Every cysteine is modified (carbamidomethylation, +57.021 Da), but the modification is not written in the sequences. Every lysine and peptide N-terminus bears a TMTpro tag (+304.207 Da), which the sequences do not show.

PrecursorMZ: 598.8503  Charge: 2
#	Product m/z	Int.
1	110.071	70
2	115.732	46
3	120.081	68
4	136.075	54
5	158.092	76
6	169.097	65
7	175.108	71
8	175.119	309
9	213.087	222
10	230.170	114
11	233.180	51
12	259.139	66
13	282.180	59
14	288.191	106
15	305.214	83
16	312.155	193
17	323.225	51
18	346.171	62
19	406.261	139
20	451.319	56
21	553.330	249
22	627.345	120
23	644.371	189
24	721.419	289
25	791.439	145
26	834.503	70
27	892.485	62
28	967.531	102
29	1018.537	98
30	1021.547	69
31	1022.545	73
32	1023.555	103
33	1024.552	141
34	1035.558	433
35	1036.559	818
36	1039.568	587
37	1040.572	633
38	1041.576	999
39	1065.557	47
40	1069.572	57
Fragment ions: 175.119 -> y1 | 644.371 -> y6 | 791.439 -> y7 | 406.261 -> b1 | 553.330 -> b2 | 721.419 -> b4 | 834.503 -> b5 | 158.092 -> y1-NH3 | 259.139 -> y2-NH3 | 346.171 -> y3-NH3 | 627.345 -> y6-NH3 | 282.180 -> int. PAL | 120.081 -> imm(F) | 305.214 -> tag ion
Sequences that fit:
1) TFPALSTR, 99%
Modifications: only the fixed ones | Formula: C48[13C]7H90N12[15N]2O15 | Bonds covered: 5 of 7 | Protein: Neuropilin-1 (NRP1, O14786) | Protein positions: 553-560

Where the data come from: The sample was sourced from Homo sapiens. The digest was prepared with trypsin. Instrument used: Orbitrap Exploris 480. Fragmentation used: HCD.